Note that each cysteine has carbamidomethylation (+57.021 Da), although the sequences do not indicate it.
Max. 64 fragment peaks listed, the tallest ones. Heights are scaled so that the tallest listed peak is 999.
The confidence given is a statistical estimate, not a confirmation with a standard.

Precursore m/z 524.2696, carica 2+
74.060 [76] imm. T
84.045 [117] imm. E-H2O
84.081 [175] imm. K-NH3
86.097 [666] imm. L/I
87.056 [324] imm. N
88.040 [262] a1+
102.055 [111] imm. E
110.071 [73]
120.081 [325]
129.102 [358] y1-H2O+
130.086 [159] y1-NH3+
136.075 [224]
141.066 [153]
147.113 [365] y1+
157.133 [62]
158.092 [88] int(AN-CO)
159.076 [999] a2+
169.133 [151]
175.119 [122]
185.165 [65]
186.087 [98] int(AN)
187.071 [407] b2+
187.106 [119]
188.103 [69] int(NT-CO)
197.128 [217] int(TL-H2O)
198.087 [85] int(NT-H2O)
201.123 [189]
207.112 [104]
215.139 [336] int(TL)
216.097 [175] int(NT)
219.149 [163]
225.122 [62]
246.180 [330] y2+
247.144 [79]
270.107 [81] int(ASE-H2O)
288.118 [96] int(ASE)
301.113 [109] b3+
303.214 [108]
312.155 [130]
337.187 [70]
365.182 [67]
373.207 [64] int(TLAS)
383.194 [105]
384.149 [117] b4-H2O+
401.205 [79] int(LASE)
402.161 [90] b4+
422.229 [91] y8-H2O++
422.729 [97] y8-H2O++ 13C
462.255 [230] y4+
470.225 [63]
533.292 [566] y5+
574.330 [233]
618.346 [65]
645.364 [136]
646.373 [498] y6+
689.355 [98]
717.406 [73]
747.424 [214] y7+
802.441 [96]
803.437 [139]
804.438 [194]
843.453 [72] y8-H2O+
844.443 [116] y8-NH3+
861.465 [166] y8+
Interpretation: DANTLASEVK [almost certain, 99%]
Chemical formula: C43H74N12O18
Calculated mass: 1046.5244 Da
Matched intensity: 70%
Protein's organism: Danio rerio
Residues whose order the peaks leave open: D1-A2, S7-E8

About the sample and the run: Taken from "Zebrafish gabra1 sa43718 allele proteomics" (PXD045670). The sample material stems from Danio rerio. Recorded for this sample: material: whole brain homogenate. The proteins underwent trypsin digestion. The mass spectrometer used for acquisition was Q Exactive.